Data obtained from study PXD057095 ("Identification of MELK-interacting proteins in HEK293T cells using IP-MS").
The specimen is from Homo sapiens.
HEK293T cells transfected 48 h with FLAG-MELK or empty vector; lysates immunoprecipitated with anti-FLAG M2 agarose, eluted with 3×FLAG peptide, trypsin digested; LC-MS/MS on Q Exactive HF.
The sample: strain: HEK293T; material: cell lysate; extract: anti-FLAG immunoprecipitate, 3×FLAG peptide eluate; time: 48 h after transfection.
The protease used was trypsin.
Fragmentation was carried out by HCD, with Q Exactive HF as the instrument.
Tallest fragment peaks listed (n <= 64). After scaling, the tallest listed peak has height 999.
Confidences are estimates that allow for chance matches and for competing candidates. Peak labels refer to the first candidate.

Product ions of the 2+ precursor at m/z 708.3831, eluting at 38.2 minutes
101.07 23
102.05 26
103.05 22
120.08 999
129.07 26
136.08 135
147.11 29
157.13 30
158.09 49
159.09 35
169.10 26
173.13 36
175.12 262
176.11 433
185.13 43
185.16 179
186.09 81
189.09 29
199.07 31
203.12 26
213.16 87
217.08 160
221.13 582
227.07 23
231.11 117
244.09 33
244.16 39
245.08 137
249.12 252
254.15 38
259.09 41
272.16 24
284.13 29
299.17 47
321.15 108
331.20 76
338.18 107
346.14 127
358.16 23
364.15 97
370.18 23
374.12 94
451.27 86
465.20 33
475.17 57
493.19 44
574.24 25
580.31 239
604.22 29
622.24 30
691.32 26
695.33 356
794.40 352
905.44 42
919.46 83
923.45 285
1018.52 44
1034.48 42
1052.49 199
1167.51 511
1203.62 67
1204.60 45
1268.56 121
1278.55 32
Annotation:
147.11	y1
244.16	y2
331.20	y3
919.46	y8
1018.52	y9
213.16	b2
185.16	a2
101.07	Imm-Q
102.05	Imm-E
Suggested sequence: VLGQVSC[Carbamidomethyl]ELVSPK [probable]
Mods: carbamidomethylation on C7
Molecular formula: C61H106N16O20S
Precursor mass error: +1.9 ppm
Share of listed intensity explained: 8%
Bonds covered: 6 of 12
Protein: Exosome complex component RRP45 (EXOSC9, Q06265)
Taxon: Homo sapiens
Measured neutral mass: 1414.752 Da